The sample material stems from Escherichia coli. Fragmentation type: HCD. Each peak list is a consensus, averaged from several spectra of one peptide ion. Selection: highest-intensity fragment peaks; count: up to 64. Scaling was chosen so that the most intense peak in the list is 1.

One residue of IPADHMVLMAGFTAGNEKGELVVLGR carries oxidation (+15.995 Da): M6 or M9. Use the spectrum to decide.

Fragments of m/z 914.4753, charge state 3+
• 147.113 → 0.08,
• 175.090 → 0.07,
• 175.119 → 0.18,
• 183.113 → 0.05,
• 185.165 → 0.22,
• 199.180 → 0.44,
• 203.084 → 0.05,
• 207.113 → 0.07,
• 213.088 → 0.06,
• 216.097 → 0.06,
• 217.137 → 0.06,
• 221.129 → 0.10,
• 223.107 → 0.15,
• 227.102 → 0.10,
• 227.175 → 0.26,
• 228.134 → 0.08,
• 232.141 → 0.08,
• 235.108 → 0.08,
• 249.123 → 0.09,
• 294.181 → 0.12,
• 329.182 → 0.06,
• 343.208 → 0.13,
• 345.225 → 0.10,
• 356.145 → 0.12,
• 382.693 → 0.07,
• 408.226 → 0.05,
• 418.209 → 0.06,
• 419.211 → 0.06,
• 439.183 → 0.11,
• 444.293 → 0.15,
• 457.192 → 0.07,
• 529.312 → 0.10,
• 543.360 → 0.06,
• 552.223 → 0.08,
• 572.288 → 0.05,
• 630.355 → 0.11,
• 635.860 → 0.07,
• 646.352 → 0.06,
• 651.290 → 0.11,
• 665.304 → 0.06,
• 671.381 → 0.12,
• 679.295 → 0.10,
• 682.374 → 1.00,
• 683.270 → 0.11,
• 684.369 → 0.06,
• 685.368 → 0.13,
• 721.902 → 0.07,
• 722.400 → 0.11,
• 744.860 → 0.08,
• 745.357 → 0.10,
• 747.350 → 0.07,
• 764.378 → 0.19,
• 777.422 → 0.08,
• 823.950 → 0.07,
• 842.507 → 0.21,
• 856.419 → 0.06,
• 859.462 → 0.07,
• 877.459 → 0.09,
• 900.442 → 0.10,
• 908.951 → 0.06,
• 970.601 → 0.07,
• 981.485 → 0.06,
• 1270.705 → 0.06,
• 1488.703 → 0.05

Fits M9, not M6: b(7)^2+ at 382.693, b(7) at 764.378 and b(8) at 877.459. The site turns out to be M9: IPADHMVLM[+15.9949]AGFTAGNEKGELVVLGR.

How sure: 99%
Peak labels: 175.119: y(1), 232.141: y(2), 345.225: y(3), 382.693: b(7)^2+, 444.293: y(4), 543.360: y(5), 552.223: PADHM internal, 635.860: y(12)^2+, 651.290: PADHMV internal, 665.304: b(6), 671.381: y(13)^2+, 721.902: y(14)^2+, 722.400: y(14)^2+ iso1, 764.378: b(7), 823.950: y(16)^2+, 842.507: y(8), 859.462: y(17)^2+, 877.459: b(8), 970.601: y(9), 1270.705: y(12)